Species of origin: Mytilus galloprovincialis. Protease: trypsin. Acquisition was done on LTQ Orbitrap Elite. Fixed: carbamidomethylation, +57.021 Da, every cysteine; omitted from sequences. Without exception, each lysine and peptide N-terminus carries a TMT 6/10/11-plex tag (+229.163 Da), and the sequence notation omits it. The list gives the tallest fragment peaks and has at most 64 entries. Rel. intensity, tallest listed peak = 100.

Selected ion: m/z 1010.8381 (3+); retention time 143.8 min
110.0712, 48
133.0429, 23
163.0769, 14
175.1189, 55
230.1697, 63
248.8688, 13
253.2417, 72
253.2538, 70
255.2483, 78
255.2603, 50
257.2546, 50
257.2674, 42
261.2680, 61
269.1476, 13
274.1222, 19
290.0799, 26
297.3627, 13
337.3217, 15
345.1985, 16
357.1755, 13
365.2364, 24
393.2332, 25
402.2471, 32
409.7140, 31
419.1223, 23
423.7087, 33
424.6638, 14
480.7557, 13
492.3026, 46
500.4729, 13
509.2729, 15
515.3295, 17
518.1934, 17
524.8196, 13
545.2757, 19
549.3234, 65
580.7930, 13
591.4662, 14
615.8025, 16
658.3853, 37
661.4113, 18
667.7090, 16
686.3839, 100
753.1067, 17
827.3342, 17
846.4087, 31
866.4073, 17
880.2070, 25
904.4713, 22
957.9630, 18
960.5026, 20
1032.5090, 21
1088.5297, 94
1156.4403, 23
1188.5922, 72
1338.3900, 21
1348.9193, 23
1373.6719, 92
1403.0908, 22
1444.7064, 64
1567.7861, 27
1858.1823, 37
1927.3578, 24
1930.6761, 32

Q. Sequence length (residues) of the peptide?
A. Residue count: 25.

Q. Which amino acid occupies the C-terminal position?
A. That is arginine (R).

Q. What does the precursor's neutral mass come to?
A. That works out to 3029.492 Da: (m/z − 1.00728) × 3.

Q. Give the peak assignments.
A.
110.0712	Imm-H
133.0429	Imm-C(cam)
175.1189	y1
230.1697	whole tag
274.1222	CL internal
290.0799	EC internal
357.1755	NEL internal
365.2364	a1
393.2332	b1
402.2471	y3
419.1223	ECE internal
423.7087	b5++
492.3026	b2
515.3295	y4
518.1934	VECE internal
549.3234	b3
615.8025	b9++
658.3853	a4
686.3839	b4
846.4087	b5
1032.5090	y8
1088.5297	b7
1188.5922	y10
1373.6719	y12
1444.7064	y13

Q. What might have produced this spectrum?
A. YVGHCLEAANELAGQGVECEVINLR 0.99

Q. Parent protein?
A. Pyruvate dehydrogenase E1 component subunit beta (MGAL_10B004524, A0A8B6FHZ6), residues 247 to 271.

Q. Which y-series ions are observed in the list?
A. y1, y3, y4, y8, y10, y12 and y13.

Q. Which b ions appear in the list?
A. b1, b2, b3, b4, b5, b7 and b9.